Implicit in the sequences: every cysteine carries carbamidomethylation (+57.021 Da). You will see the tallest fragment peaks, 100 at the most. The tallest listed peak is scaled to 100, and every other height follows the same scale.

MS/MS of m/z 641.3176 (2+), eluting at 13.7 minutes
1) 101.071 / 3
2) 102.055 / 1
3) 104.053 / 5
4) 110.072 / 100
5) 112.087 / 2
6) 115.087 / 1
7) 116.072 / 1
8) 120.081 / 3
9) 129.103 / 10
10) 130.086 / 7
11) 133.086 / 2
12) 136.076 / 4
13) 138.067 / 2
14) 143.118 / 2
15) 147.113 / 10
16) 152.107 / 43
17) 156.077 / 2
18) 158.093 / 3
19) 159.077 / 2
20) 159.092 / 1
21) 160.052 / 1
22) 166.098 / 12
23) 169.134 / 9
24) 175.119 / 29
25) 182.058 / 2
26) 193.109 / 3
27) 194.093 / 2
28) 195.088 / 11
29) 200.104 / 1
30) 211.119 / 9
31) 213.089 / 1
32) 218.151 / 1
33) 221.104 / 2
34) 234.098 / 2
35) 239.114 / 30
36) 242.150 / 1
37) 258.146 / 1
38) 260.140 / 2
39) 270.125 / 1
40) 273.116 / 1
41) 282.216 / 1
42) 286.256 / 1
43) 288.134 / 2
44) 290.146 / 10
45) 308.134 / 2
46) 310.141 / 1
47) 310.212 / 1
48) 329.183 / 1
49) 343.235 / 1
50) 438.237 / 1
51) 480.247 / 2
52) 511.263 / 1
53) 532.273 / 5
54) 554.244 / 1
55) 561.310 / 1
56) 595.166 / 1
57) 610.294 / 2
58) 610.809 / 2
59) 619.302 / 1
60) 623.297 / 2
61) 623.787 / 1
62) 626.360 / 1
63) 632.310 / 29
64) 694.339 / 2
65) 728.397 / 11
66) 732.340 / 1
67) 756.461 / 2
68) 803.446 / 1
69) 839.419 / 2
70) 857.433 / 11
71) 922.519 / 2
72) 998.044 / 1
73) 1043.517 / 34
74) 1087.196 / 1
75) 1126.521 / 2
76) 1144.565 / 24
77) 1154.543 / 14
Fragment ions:
| m/z | ion |
|---|---|
| 102.06 | immonium E |
| 110.07 | immonium H |
| 112.09 | immonium R-NH3 |
| 158.09 | y1-NH3 |
| 159.09 | immonium W |
| 175.12 | y1 |
| 211.12 | a2 |
| 221.10 | b2-H2O |
| 239.11 | b2 |
| 260.14 | int TW-CO |
| 270.13 | int TW-H2O |
| 273.12 | y2-NH3 |
| 282.22 | int K(cr)L-CO |
| 288.13 | int TW |
| 290.15 | y2 |
| 310.21 | int K(cr)L |
| 532.27 | y4 |
| 632.31 | precursor-H2O²⁺ |
| 728.40 | y5 |
| 732.34 | b5-H2O |
| 839.42 | y6-H2O |
| 857.43 | y6 |
| 1043.52 | y7 |
| 1144.57 | y8 |
Sequences that fit:
* HTWEK(cr)LEDR 99%
Molecular formula: C57H84N16O18 | Monoisotopic mass: 1280.6150 Da | Mass error: +4.4 ppm | Matched intensity: 62% | Bonds covered: 7 of 8 | Organism: Escherichia coli

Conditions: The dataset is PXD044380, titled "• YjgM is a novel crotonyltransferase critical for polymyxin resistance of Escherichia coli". Material from Escherichia coli was analysed. The sample: material: whole-cell protein; genotype: wild type; extract: crotonyl-lysine peptide enrichment. Digestion protease: trypsin. Spectra were recorded on Q Exactive using HCD fragmentation.